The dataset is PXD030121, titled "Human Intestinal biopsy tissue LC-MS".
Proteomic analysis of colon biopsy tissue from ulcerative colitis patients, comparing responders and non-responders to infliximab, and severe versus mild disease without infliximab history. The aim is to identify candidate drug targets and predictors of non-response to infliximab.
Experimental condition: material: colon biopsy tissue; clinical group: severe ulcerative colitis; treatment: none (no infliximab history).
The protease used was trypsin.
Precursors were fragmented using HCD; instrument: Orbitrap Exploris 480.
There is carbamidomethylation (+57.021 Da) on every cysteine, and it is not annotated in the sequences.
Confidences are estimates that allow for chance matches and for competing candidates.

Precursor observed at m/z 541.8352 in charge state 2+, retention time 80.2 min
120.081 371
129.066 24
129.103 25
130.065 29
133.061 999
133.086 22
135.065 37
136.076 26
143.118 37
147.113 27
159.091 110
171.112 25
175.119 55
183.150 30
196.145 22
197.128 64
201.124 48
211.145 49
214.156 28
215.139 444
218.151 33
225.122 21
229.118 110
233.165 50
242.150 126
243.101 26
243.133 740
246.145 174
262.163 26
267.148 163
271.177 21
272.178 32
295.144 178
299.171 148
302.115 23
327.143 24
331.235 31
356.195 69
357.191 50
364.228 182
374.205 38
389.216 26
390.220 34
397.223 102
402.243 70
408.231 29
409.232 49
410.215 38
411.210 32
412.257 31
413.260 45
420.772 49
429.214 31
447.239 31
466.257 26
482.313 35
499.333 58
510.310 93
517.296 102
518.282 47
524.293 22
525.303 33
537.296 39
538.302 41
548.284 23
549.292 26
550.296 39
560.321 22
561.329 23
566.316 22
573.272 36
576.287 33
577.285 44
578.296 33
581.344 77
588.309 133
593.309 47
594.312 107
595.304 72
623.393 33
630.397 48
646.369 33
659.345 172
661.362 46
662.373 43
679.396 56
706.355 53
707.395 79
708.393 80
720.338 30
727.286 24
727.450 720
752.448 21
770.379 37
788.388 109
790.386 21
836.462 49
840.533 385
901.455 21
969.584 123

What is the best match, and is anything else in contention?
LELPLWLAK, probability 99%

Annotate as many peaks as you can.
147.113  y1
218.151  y2
331.235  y3
630.397  y5
727.450  y6
364.228  y6++
840.533  y7
420.772  y7++
969.584  y8
243.133  b2
129.103  y1-H2O
201.124  y2-NH3
412.257  y7-NH3++
225.122  b2-H2O
215.139  a2
397.223  int PLW
510.310  int LPLW
581.344  int PLWLA
159.091  imm W

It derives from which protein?
DNA replication complex GINS protein PSF3 (GINS3, Q9BRX5), residues 66 to 74.

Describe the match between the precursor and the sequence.
Taking 541.8341 as the calculated m/z, the error equals +2.1 ppm.

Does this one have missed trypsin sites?
No, none.

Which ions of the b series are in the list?
b2.